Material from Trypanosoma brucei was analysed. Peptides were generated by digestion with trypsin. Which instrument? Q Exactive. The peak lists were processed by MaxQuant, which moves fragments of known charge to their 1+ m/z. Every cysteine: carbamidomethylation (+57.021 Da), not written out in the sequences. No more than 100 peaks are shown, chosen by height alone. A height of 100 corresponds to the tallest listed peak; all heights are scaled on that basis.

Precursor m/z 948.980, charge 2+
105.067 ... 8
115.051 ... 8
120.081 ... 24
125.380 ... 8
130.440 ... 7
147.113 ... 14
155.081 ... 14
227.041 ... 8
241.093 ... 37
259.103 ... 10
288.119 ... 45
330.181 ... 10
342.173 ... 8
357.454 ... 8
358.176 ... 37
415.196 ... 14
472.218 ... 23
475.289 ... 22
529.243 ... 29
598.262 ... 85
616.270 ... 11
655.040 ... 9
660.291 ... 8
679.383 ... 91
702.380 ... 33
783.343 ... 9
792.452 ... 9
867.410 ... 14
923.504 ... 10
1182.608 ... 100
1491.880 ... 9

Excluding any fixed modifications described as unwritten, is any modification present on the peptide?
Yes, it carries cyclisation to pyroglutamate on the N-terminus.

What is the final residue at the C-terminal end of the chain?
K, lysine.

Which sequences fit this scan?
(pyro)-QFVGGGSVSTAMLGFSQLK
Estimated confidence: almost certain
Could also be: none close

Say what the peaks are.
y1 147.113, y4 475.289, y6 679.383, y7 792.452, y8 923.504, y11 1182.608, b2 259.103, b3 358.176, b4 415.196, b5 472.218, b6 529.243, b7 616.270, b2-H2O 241.093, b7-H2O 598.262, a3 330.181, GG internal 115.051, Imm-F 120.081

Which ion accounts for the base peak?
The signal at m/z 1182.608 corresponds to y11, namely the last 11 residues (STAMLGFSQLK), charge 1+.

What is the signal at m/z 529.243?
The identity of the m/z 529.243 peak is b6: the first 6 residues (QFVGGG), charge 1+.

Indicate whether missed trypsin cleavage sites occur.
None.

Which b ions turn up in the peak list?
b2, b3, b4, b5, b6 and b7.